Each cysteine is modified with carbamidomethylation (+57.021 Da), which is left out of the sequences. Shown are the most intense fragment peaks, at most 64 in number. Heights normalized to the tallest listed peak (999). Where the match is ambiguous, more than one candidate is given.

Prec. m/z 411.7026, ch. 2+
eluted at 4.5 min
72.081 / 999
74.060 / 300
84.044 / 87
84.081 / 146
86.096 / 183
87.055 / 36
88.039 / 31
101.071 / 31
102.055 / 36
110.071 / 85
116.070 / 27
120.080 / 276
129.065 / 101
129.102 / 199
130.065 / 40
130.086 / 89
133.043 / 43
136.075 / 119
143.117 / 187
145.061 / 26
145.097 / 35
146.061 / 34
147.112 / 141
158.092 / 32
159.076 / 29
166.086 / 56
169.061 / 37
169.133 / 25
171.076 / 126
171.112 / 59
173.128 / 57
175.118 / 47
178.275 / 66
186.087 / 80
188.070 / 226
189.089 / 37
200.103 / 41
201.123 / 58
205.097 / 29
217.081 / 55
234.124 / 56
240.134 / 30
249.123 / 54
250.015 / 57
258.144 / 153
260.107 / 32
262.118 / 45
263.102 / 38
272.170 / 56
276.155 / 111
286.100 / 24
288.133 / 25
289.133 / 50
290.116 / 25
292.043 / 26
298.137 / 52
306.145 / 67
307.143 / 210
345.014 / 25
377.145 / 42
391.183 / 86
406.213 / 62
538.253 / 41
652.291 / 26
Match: VANFDEK
Est. probability: 0.98
Mods: none | Chemical formula: C36H55N9O13 | Monoisotopic mass: 821.3919 Da | Error: -1.6 ppm | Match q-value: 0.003 | Protein match: Rab GDP dissociation inhibitor beta (GDI2, P50395) | Taxon: Homo sapiens | Cleavage: one end was not made by the enzyme | Residues the ladder does not order: V1-A2
What each peak is: immonium V (72.081) | immonium E-H2O (84.044) | immonium K-NH3 (84.081) | immonium N (87.055) | immonium D (88.039) | immonium E (102.055) | immonium F (120.080) | y(1)-H2O (129.102) | y(1)-NH3 (130.086) | a(2) (143.117) | y(1) (147.112) | b(2) (171.112) | y(2)-H2O (258.144) | y(2) (276.155) | int(NFD) (377.145) | y(3) (391.183) | y(4) (538.253) | y(5) (652.291)

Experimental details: The sample was prepared from Homo sapiens. The sample: material: conditioned medium; strain: leader subpopulation. Proteolysis: trypsin. Measured on Thermo Orbitrap Fusion Lumos Tribrid (HCD).